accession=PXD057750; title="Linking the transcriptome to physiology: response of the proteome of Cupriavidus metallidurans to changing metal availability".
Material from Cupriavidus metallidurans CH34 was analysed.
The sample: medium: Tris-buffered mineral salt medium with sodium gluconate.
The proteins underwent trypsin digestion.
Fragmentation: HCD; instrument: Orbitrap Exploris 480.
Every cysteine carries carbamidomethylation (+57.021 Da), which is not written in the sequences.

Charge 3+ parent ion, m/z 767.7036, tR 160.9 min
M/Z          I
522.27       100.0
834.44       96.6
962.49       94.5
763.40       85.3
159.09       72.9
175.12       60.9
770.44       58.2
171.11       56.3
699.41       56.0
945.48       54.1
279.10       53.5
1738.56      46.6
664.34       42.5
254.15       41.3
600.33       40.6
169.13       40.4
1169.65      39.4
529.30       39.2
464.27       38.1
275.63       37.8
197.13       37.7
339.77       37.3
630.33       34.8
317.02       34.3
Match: YDMCGAASVLGTIQAVAEM[Oxidation]GLK
Probability: 60%
Other contenders: nothing close
Peak assignments:
- 664.34: y6
- 763.40: y7 +V
- 834.44: y8 +A
- 962.49: y9 +Q
- 279.10: b2 +YD
- 529.30: y5-CH4SO
- 600.33: y6-CH4SO
- 699.41: y7-CH4SO
- 770.44: y8-CH4SO
- 945.48: y9-NH3